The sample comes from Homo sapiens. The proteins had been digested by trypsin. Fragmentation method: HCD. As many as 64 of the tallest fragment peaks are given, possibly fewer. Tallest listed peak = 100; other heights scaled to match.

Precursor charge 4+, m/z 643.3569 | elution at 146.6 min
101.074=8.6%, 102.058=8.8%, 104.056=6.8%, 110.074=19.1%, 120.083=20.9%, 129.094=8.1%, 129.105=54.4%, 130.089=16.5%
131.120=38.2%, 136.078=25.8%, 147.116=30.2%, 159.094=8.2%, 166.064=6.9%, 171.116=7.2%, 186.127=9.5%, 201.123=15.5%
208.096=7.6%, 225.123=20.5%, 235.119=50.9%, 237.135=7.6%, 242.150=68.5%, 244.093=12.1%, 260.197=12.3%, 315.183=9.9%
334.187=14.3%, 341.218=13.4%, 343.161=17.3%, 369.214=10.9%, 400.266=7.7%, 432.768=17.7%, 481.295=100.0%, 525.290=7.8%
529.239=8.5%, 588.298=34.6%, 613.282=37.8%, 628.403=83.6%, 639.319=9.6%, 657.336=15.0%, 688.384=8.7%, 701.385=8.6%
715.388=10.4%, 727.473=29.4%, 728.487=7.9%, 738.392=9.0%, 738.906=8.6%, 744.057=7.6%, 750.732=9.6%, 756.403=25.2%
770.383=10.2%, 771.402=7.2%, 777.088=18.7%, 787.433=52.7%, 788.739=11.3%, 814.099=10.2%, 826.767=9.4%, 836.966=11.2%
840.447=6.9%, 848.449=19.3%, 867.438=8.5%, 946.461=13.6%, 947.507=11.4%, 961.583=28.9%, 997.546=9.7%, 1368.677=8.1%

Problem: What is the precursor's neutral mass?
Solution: The calculation (m/z − 1.00728) × 4 returns 2569.398 Da.

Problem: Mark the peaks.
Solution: imm. W (159.094), internal SL (201.123), b2-NH3 (225.123), internal PH (235.119), internal HV (237.135), b2 (242.150), internal DQ (244.093), y2 (260.197), internal WK (315.183), internal PHV (334.187), b3 (341.218), internal QVD (343.161), internal PTGL (369.214), y8(2+) (432.768), y9(2+) (481.295), y15(3+) (525.290), internal VDQW (529.239), internal PTGLED (613.282), y6 (628.403), y13(2+) (688.384), y7 (727.473), y14(2+) (738.906), b6 (770.383), y21(3+) (777.088), y15(2+) (787.433), y16(2+) (836.966), y9 (961.583), b8 (997.546)

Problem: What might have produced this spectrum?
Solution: LQVDQWKVPTGLEDPHVPASLLK [confident, 99%]

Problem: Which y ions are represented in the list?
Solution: y2, y6, y7, y8, y9, y13, y14, y15, y16 and y21.

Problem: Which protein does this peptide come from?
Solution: Rho GTPase-activating protein 39 (ARHGAP39, Q9C0H5), residues 945 to 967.

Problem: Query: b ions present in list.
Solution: b2, b3, b6 and b8.